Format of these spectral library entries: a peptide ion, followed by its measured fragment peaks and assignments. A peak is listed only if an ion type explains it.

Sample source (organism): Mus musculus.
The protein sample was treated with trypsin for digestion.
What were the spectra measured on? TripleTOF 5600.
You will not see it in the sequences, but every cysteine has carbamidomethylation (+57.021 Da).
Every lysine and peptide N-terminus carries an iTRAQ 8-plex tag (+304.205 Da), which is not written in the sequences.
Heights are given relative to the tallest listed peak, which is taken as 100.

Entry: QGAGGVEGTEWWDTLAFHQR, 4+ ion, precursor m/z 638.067
110.074 33 immonium H
129.103 14 int(GV-CO)
157.098 18 int(GV)
159.093 85 immonium W
266.123 22 int(HQ)
285.138 26 int(FH)
303.182 28 y2
305.214 20 whole tag
405.278 17 a1
423.211 17 y3-NH3
433.269 62 b1
440.242 43 y3
490.291 96 b2
587.293 22 y9^2
641.325 19 y5-NH3
658.339 55 y5
675.374 100 b5
771.434 34 y6
774.445 35 b6
872.480 63 y7
987.507 42 y8
1173.561 55 y9
Estimated probability: 0.99

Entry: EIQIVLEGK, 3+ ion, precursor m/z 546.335
102.053 6 immonium E
305.214 16 whole tag
434.251 85 b1
451.319 46 y1
508.339 36 y2
519.352 9 a2
619.378 7 y3-H2O
637.371 26 y3
675.396 100 b3
750.473 20 y4
788.473 33 b4
832.496 6 y5-NH3
849.521 6 y5
887.567 14 b5
Estimated probability: 0.99

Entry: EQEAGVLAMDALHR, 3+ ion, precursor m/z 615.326
110.072 24 immonium H
157.132 8 int(LA-CO)
158.093 8 y1-NH3
175.120 41 y1
185.127 8 int(LA)
295.154 23 y2-NH3
312.180 12 y2
318.111 12 int(AMD)
406.262 5 a1
408.243 5 y3-NH3
434.251 57 b1
496.299 56 y4
534.318 7 a2
562.306 44 b2
611.322 49 y5
663.350 9 a3
674.320 5 b3-NH3
691.355 71 b3
742.356 28 y6
762.394 21 b4
813.410 96 y7
819.410 100 b5
918.486 44 b6
926.472 25 y8
1031.558 7 b7
1082.567 11 y10
Estimated probability: 0.99